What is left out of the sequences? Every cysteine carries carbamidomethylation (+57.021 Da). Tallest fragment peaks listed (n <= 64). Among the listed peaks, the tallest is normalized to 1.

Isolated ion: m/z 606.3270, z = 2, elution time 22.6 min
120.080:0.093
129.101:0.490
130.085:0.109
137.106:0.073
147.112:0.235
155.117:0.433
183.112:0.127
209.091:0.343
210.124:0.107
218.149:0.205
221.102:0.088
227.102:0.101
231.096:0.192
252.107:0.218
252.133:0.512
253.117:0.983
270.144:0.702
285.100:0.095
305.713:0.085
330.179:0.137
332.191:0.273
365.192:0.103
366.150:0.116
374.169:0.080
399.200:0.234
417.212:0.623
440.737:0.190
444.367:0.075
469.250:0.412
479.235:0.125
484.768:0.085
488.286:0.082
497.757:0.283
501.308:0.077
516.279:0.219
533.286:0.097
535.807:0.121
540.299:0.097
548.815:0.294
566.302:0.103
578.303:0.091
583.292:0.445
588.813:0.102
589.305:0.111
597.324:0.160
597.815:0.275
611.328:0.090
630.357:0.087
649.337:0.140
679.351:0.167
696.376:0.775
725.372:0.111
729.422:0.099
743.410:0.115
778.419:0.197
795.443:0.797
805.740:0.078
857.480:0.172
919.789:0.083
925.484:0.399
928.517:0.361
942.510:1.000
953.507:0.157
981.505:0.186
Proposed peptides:
#1 (+26)-DKFVLNHNAK	85%
#2 none of these	15%
Modifications: an acetaldehyde adduct on the N-terminus; Monoisotopic mass: 1210.6459 Da; Mass error: -5.3 ppm; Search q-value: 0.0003; From protein: Metallophosphoesterase (Fjoh_4929, A5FA43); Protein positions: 776-785; Observed mass: 1210.639 Da
Peak assignments:
120.080:0.093 <immonium F>
129.101:0.490 <y1-H2O+>
130.085:0.109 <y1-NH3+>
137.106:0.073 <none>
147.112:0.235 <y1+>
155.117:0.433 <none>
183.112:0.127 <none>
209.091:0.343 <none>
210.124:0.107 <none>
218.149:0.205 <y2+>
221.102:0.088 <none>
227.102:0.101 <none>
231.096:0.192 <none>
252.107:0.218 <int(NH)>
252.133:0.512 <b2-H2O+>
253.117:0.983 <b2-NH3+>
270.144:0.702 <b2+>
285.100:0.095 <none>
305.713:0.085 <none>
330.179:0.137 <none>
332.191:0.273 <y3+>
365.192:0.103 <int(LNH)>
366.150:0.116 <int(NHN)>
374.169:0.080 <none>
399.200:0.234 <b3-H2O+>
417.212:0.623 <b3+>
440.737:0.190 <b7++>
444.367:0.075 <none>
469.250:0.412 <y4+>
479.235:0.125 <int(LNHN)>
484.768:0.085 <none>
488.286:0.082 <a4+>
497.757:0.283 <b8++>
501.308:0.077 <none>
516.279:0.219 <b4+>
533.286:0.097 <none>
535.807:0.121 <y9++>
540.299:0.097 <none>
548.815:0.294 <none>
566.302:0.103 <none>
578.303:0.091 <none>
583.292:0.445 <y5+>
588.813:0.102 <none>
589.305:0.111 <none>
597.324:0.160 <precursor-H2O++>
597.815:0.275 <precursor-NH3++>
611.328:0.090 <none>
630.357:0.087 <none>
649.337:0.140 <none>
679.351:0.167 <y6-NH3+>
696.376:0.775 <y6+>
725.372:0.111 <none>
729.422:0.099 <none>
743.410:0.115 <b6+>
778.419:0.197 <y7-NH3+>
795.443:0.797 <y7+>
805.740:0.078 <none>
857.480:0.172 <none>
919.789:0.083 <none>
925.484:0.399 <y8-NH3+>
928.517:0.361 <none>
942.510:1.000 <y8+>
953.507:0.157 <none>
981.505:0.186 <none>

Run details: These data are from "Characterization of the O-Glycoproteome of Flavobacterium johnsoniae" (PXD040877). The origin of the sample is Flavobacterium johnsoniae UW101. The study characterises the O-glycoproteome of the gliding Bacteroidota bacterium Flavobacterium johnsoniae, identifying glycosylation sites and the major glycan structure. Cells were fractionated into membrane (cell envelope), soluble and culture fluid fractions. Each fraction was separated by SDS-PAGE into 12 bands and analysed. Recorded for this sample: strain: UW101; material: soluble fraction; extract: SDS-PAGE gel bands, trypsin digest. Protease used: trypsin. Spectrometer: Orbitrap Fusion Lumos.